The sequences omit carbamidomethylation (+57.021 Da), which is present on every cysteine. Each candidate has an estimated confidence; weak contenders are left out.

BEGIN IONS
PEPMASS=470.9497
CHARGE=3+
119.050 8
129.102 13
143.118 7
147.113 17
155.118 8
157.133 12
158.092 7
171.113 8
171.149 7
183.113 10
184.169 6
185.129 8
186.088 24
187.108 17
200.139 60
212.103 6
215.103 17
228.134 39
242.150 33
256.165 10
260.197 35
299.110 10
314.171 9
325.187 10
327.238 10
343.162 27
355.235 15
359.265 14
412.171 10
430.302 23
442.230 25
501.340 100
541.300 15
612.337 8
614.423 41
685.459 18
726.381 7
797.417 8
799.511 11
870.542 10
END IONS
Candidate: NLDVVANAIAAVLK (99%)
PTMs: none
Chemical formula: C63H111N17O19
Monoisotopic mass: 1409.8242 Da
Precursor error: +2.2 ppm
Cleavages seen: 12 of 13
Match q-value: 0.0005
Protein's organism: Burkholderia thailandensis
Measured neutral mass: 1409.827 Da
Order not shown by the fragments: N1-L2
Marked peaks:
129.102: y1-18
143.118: int(VA-28)
147.113: y1
157.133: int(AI-28)
158.092: int(AN-28)
171.113: int(VA)
185.129: int(AI)
186.088: int(AN)
187.108: int(DV-28)
200.139: a2
215.103: int(DV)
228.134: b2
242.150: int(AAV)
256.165: int(AIA)
260.197: y2
314.171: int(DVV)
343.162: b3
355.235: int(IAAV)
359.265: y3
430.302: y4
442.230: b4
501.340: y5
541.300: b5
612.337: b6
614.423: y6
685.459: y7
726.381: b7
797.417: b8
799.511: y8
870.542: y9

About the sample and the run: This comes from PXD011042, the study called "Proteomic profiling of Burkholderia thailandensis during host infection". The study's record names Homo sapiens and Burkholderia thailandensis. The study applies BONCAT labelling (azidonorleucine incorporated through an engineered methionyl-tRNA synthetase, then biotin click chemistry and streptavidin enrichment) to Burkholderia thailandensis. It profiles the bacterial proteome during infection of A549 human lung epithelial cells and compares it with bacterial monoculture in LB. Input lysates and enriched eluates were analysed, with three biological replicates per condition for the quantitative comparison. Conditions of this sample: extract: total lysate (input); fraction: gel band 9. Digestion of the proteins employed trypsin. Spectrometer: Q Exactive.